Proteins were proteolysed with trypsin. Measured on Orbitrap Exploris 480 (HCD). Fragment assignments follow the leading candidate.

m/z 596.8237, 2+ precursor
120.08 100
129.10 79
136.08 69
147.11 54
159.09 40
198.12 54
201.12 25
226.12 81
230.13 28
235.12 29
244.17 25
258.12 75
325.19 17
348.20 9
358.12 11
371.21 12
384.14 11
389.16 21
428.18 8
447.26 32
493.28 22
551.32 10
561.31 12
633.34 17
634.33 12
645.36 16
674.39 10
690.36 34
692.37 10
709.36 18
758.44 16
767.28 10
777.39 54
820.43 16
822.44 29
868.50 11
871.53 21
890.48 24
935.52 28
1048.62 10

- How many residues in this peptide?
  Its length is 10 residues.

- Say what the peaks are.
  147.11 -> y1 +K | 709.36 -> y6 | 822.44 -> y7 +L | 935.52 -> y8 +L | 561.31 -> y9^2 +W | 258.12 -> b2 +AW | 371.21 -> b3 +L | 129.10 -> y1-18 | 645.36 -> y6-64 | 758.44 -> y7-64 | 871.53 -> y8-64 | 230.13 -> a2 | 159.09 -> W immonium

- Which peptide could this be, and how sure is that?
  AWLLSM(+15.99)IQSK - 99%

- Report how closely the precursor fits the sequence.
  Calculation gives m/z 596.8234, hence an error of +0.6 ppm.

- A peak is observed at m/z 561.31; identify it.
  m/z: 561.31 | Ion: y9^2 | Description: the last 9 residues (WLLSMIQSK), charge 2+

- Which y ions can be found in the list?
  y1, y6, y7, y8 and y9.

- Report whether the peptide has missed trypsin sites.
  None.